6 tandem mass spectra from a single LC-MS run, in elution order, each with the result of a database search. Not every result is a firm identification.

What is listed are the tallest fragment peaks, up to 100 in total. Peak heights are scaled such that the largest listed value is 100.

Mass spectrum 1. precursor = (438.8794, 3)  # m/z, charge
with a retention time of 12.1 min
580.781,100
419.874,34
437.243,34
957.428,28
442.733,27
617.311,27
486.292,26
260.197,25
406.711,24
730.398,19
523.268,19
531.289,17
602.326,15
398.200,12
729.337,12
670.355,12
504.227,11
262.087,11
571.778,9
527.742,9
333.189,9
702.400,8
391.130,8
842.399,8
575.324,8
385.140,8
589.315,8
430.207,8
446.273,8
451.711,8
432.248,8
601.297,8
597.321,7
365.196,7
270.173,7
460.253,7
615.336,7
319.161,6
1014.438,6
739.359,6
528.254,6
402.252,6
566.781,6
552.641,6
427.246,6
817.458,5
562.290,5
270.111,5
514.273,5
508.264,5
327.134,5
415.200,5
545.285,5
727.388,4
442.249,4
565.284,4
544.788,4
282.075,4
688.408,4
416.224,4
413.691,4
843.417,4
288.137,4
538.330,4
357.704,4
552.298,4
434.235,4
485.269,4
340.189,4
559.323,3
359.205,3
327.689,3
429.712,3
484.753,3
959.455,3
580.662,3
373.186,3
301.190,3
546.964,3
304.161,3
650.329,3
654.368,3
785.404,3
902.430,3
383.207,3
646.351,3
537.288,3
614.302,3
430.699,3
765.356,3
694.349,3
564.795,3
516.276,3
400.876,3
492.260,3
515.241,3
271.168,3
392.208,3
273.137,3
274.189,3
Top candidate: GPN(deam)GDARVDIDGK [high]
Monoisotopic mass: 1313.6212 Da; Mass error: -3.6 ppm; Backbone bonds with an ion: 8 of 12; Protein's organism: Myxococcus xanthus
Peak assignments:
b3	270.111
y3	319.161
b4	327.134
y12(3+)	419.874
y4	432.248
y8(2+)	437.243
y10(2+)	523.268
y11-H2O(2+)	571.778
y11(2+)	580.781
y6	646.351
y7-NH3	785.404

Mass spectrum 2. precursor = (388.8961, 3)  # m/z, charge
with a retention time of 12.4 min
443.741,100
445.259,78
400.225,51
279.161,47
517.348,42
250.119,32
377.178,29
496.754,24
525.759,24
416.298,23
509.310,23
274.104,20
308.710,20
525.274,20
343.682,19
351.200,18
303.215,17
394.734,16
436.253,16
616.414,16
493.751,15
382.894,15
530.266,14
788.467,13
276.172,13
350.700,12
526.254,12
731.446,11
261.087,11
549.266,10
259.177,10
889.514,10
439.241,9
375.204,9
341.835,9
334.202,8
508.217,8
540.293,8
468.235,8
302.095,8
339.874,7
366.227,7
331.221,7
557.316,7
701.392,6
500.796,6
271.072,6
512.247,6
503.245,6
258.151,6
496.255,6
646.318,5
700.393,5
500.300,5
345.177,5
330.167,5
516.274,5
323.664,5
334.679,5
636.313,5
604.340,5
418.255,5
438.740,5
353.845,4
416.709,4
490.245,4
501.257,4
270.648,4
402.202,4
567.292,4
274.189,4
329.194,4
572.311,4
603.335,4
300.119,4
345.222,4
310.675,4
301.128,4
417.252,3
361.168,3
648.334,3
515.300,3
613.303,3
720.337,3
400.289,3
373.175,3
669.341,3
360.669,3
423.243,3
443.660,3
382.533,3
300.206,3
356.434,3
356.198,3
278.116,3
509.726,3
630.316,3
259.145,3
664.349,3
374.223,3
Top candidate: not identified

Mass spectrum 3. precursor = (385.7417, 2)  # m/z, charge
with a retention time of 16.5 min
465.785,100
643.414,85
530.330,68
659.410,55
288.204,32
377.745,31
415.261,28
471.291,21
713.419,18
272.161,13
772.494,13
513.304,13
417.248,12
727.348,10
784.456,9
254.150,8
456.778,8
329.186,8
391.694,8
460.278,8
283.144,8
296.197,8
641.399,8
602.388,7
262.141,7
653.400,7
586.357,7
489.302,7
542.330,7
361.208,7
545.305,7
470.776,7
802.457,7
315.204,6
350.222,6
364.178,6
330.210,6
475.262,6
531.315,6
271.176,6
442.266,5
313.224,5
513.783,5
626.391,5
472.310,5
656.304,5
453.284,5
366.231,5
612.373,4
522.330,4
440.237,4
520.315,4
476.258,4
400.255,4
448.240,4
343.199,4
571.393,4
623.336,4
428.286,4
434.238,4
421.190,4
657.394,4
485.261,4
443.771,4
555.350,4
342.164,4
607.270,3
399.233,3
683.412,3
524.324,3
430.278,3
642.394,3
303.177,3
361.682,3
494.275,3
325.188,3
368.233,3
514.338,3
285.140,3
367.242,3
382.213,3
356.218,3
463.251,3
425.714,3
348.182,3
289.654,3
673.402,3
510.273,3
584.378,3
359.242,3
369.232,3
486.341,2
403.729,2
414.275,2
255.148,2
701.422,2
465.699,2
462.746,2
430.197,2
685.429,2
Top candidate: LASALKAP [medium]
Peak assignments:
b3-H2O	254.150
b3	272.161
y3	315.204
b4-H2O	325.188
b4	343.199
y4	428.286
b6	584.378
y6	586.357
y7	657.394

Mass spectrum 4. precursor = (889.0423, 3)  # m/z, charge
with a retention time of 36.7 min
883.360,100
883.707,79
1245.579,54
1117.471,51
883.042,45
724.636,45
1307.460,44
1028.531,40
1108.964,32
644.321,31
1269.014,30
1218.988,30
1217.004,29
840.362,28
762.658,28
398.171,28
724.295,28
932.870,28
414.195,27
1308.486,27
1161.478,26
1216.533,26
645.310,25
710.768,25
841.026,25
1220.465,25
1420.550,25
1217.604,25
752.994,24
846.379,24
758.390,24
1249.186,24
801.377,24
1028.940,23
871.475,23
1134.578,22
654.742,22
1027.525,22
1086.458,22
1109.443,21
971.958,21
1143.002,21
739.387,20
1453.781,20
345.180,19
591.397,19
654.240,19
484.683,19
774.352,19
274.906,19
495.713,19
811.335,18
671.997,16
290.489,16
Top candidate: KTDSPGAGSPFAEISDDDIDNLFSE and a potassium ion in place of a proton (+37.956 Da), position not fixed by the fragments [low]
Peak assignments:
b3	345.180
b4-H2O	414.195
b9	801.377
p-H2O(3+)	883.042
p-NH3(3+)	883.360
b20(2+)	1028.940
b13	1245.579
y11	1307.460
y12	1420.550

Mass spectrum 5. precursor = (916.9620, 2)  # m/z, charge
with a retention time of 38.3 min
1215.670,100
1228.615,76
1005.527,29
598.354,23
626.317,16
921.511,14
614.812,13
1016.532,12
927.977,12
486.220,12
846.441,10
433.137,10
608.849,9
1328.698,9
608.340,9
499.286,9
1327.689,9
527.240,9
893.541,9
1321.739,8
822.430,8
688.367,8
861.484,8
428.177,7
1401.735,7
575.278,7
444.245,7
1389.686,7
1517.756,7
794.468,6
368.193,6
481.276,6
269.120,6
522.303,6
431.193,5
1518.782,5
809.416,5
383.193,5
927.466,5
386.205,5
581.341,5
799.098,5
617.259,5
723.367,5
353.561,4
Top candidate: ALMDGEPISGPLESFLR as its M+1 isotope [medium]
Peak assignments:
b4	431.193
int MDGE	433.137
y4	522.303
y11(2+)	608.340
b6	617.259
y7	861.484
y9	1005.527
y11	1215.670
y12-NH3	1327.689
y12-NH3+i	1328.698
y13	1401.735

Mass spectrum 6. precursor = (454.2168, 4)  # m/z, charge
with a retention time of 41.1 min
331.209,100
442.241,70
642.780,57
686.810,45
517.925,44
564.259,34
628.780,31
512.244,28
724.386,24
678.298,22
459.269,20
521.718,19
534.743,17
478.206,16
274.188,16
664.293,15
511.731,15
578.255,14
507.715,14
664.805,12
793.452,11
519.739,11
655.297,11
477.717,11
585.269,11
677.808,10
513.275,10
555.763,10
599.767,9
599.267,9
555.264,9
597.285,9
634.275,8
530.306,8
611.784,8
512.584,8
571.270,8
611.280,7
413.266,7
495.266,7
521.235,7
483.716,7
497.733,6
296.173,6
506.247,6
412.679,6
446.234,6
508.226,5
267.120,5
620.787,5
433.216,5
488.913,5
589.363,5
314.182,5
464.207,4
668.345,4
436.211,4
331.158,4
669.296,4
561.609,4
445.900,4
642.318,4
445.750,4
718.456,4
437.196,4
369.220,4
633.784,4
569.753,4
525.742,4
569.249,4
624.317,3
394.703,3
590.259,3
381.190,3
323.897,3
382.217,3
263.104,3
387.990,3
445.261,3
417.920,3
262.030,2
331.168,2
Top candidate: DFSELLAPMLEAQGVR plus a calcium ion in place of two protons (+37.947 Da), site not determined [fairly high]
Protein's organism: Myxococcus xanthus
Peak assignments:
b2	263.104
y2	274.188
y3-NH3	314.182
y3	331.209
y4-NH3	442.241
y4	459.269
y5-NH3	513.275
y9(2+)	519.739
y5	530.306
y10(2+)	555.264
y10(2+)+i	555.763
y12(2+)	668.345

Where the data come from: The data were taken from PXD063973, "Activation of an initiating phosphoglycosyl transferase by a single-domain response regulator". Biological source: Myxococcus xanthus DK 1622. Digested with trypsin. Which instrument and fragmentation? Orbitrap Exploris 480 and HCD.